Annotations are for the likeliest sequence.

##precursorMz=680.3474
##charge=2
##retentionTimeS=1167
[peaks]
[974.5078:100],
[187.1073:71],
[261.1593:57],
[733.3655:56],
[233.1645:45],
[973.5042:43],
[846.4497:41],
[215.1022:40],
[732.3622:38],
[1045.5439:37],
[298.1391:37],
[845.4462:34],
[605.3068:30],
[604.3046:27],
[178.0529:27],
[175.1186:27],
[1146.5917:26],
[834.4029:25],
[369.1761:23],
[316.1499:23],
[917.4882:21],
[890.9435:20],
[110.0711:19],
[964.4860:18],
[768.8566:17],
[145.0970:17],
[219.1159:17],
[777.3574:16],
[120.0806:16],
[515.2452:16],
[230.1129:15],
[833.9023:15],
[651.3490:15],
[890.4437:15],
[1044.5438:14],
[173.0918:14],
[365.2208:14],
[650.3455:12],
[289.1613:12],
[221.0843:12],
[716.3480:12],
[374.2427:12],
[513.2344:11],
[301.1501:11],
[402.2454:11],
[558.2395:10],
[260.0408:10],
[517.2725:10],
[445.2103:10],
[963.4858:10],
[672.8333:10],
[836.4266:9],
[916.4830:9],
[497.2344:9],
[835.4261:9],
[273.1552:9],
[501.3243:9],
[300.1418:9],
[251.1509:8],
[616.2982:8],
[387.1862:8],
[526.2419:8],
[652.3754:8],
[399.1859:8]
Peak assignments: 175.1186 -> y1 +R, 289.1613 -> y2 +N, 402.2454 -> y3 +I, 517.2725 -> y4 +D, 604.3046 -> y5 +S, 732.3622 -> y6 +Q, 845.4462 -> y7 +I, 916.4830 -> y8 +A, 973.5042 -> y9 +G, 1044.5438 -> y10 +A, 215.1022 -> b2 +DV, 316.1499 -> b3 +T, 387.1862 -> b4 +A, 515.2452 -> b6 +GA, 298.1391 -> b3-H2O, 369.1761 -> b4-H2O, 497.2344 -> b6-H2O, 187.1073 -> a2, 230.1129 -> internal-TAG, 301.1501 -> internal-TAGA
Suggested sequence: DVTAGAIQSDINR
How sure: 99%
Calculated mass: 1358.6790 Da; Error: +0.9 ppm; Bonds covered: 11 of 12; Measured neutral mass: 1358.680 Da; Residues whose order the peaks leave open: D1-V2
Probable second peptide in the scan: IFILHADHEQNASTSTVR/3 at m/z 680.35, with 261.1593 -> b2, 374.2427 -> b3, 650.3455 -> y6, 835.4261 -> y8, 963.4858 -> y9

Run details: Proteins briefly run into SDS-PAGE, excised as a single band, trypsin-digested; peptides analysed by LC-MS/MS on an Orbitrap Astral. The sample: material: biological traces on historical clothing; extract: SDS-PAGE single band, trypsin digest. Proteolysis was carried out with trypsin. Which instrument? Orbitrap Astral.